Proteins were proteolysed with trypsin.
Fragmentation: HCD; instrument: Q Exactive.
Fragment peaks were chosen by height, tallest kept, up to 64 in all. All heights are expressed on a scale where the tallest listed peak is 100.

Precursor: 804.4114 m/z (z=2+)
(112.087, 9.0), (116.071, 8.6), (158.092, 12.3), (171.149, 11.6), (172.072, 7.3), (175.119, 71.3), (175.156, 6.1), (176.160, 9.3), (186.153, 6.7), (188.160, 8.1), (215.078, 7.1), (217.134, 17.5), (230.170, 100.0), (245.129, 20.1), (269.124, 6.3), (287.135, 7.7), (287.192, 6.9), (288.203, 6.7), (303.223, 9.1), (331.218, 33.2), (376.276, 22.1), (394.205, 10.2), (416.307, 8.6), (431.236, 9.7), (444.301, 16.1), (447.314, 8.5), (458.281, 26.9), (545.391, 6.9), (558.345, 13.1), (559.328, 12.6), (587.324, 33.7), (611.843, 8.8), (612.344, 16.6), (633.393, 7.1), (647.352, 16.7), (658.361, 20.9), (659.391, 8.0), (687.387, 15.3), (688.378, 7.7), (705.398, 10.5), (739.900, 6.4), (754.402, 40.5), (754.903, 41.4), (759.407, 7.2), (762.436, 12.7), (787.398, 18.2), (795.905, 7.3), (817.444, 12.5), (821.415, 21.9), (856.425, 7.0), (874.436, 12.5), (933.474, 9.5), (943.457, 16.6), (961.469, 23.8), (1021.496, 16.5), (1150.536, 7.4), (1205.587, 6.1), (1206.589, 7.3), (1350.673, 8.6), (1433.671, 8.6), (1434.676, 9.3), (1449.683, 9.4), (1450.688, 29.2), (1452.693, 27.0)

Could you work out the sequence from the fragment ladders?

Precursor m/z = 804.4114, charge = 2+, neutral mass = 1606.808 Da.

For the y series, read from the C-terminus and start from water plus a proton (19.018):
y1 175.119: +156.101 = R
y ion 647.352: +472.233 = residues not identified by this step
y ion 821.415: +174.063 = tentatively S + S
y ion 1021.496: +200.081 = maybe A + E; order not shown
y ion 1150.536: +129.040 = E
MH+ - last y ion: 457.28 = maybe D + L/I, or E + V, after taking off the terminal +229.16; order not shown

b series (read from the N-terminus; start 1.007, a proton):
b ion 458.281: +457.274 = maybe D + L/I, or E + V, or M + P, after taking off the terminal +229.16; order not shown
b ion 587.324: +129.043 = E
b ion 658.361: +71.037 = A
b ion 787.398: +129.037 = E
b ion 874.436: +87.038 = S
b ion 961.469: +87.033 = S
b ion 1205.587: +244.118 = maybe F + P, or L/I + M; order not shown
Delta mass, final b ion to full peptide (MH+ minus water): 384.22 = residues not identified by this step

The complement of y 175.119 lies 228.12 from b 1205.587: maybe D + L/I, or E + V; order not shown

From these steps alone: [gap 457.274]EAESS[gap 244.118][gap 228.12]R.

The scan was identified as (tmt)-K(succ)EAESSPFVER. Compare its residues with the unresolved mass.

457.274 Da is (tmt)-K(succ), whose residues add up to 457.274.
244.118 Da is PF, whose residues add up to 244.121.
228.12 Da is VE, whose residues add up to 228.111.
Calculated mass 1606.804 Da; observed 1606.808 Da.

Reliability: strong
Peak annotations: 112.087 [imm R-NH3], 158.092 [y1-NH3], 175.119 [y1], 230.170 [cleaved tag], 287.135 [y2-NH3], 458.281 [b1], 559.328 [a2], 587.324 [b2], 647.352 [y5], 658.361 [b3], 759.407 [a4], 787.398 [b4], 821.415 [y7], 856.425 [b5-H2O], 874.436 [b5], 933.474 [a6], 943.457 [b6-H2O], 961.469 [b6], 1021.496 [y9], 1150.536 [y10], 1205.587 [b8], 1206.589 [b8 isotope]